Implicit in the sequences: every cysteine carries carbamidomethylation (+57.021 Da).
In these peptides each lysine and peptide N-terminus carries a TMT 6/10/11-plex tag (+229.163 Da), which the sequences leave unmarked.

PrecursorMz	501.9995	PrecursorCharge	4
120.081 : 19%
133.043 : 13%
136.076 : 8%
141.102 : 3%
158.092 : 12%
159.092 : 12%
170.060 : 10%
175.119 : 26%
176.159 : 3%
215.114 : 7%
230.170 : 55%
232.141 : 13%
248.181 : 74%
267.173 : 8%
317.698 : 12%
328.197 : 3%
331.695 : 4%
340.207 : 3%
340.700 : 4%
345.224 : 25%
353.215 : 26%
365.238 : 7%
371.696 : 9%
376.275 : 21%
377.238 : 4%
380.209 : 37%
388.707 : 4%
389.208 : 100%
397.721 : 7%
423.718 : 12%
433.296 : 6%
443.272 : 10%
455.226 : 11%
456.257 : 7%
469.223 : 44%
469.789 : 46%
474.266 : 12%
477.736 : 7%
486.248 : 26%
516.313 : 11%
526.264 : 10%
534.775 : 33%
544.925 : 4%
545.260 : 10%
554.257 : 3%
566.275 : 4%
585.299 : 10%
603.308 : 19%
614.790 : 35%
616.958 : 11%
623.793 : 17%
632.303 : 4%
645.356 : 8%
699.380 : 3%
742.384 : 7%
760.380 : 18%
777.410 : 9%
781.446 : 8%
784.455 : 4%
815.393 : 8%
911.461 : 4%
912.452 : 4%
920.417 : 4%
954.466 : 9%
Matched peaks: 175.12: y1, 232.14: y2, 345.22: y3, 474.27: y4, 603.31: y5, 380.21: y6(2+), 486.25: y8(2+), 534.78: y9(2+), 614.79: y10(2+), 377.24: b1, 267.17: b2(2+), 331.70: b3(2+), 777.41: b4, 389.21: b4(2+), 469.22: b5(2+), 566.28: b7(2+), 623.79: b8(2+), 554.26: b11(3+), 158.09: y1-NH3, 215.11: y2-NH3, 328.20: y3-NH3, 456.26: y4-H2O, 585.30: y5-H2O, 742.38: y6-NH3, 371.70: y6-NH3(2+), 954.47: y8-NH3, 477.74: y8-NH3(2+), 526.26: y9-NH3(2+), 516.31: b2-NH3, 645.36: b3-NH3, 760.38: b4-NH3, 920.42: b5-NH3, 120.08: imm. F, 133.04: imm. C(cam), 230.17: whole tag
Interpretation: FREDCPPDREELGR
How sure: 99%
Monoisotopic mass: 2003.9686 Da
Error: +0.1 ppm
Intensity explained: 65%
Protein's organism: Homo sapiens
Observed mass: 2003.969 Da
Residues whose order the peaks leave open: none

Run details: In terms of species, the sample is from Homo sapiens. Recorded for this sample: material: lung tissue; clinical group: never-smoker lung adenocarcinoma without EGFR or ALK alteration; extract: tryptic peptides, high-pH reversed-phase fraction, global proteome; fraction: 16. The proteins had been digested by trypsin. The instrument was Q Exactive, and the fragmentation method was HCD.